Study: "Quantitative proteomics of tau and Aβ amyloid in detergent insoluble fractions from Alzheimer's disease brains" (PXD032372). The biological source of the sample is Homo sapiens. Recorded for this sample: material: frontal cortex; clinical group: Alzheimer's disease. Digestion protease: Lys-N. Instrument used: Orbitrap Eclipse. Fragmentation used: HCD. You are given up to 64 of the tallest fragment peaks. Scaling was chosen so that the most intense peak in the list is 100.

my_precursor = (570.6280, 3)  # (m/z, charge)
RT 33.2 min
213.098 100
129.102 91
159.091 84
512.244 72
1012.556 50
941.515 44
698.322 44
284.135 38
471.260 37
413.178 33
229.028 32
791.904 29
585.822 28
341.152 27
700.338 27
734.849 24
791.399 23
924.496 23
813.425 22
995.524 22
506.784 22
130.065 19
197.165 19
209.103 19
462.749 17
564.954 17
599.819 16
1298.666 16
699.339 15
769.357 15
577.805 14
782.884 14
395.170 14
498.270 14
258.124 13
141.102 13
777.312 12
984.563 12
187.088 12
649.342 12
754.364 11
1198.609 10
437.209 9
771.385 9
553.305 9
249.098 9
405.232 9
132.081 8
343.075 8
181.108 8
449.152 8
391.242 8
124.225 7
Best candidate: KIVRASNGDAWVEAHG
Probability correct: 0.99
Modified residues: none
Formula: C74H116N24O23
Intensity explained: 66%
Bonds covered: 8 of 15
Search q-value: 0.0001
Taxon: Homo sapiens
Order not fixed by the main ion series: V3-D9, H15-G16
Fragment annotation:
213.098,y2
159.091,imm(W)
512.244,y5
1012.556,b10
941.515,b9
698.322,y6
284.135,y3
471.260,b9++
413.178,y4
791.904,y15++ M+1
734.849,y14++
791.399,y15++
924.496,b9-NH3
995.524,b10-NH3
506.784,b10++
209.103,AH internal
462.749,b9-NH3++
564.954,precursor-NH3+++
599.819,b11++
769.357,y7
782.884,y15-NH3++
395.170,y4-H2O
498.270,b10-NH3++
258.124,AW internal
984.563,a10
649.342,b12++
1198.609,b11
405.232,b8-NH3++
181.108,AH-CO internal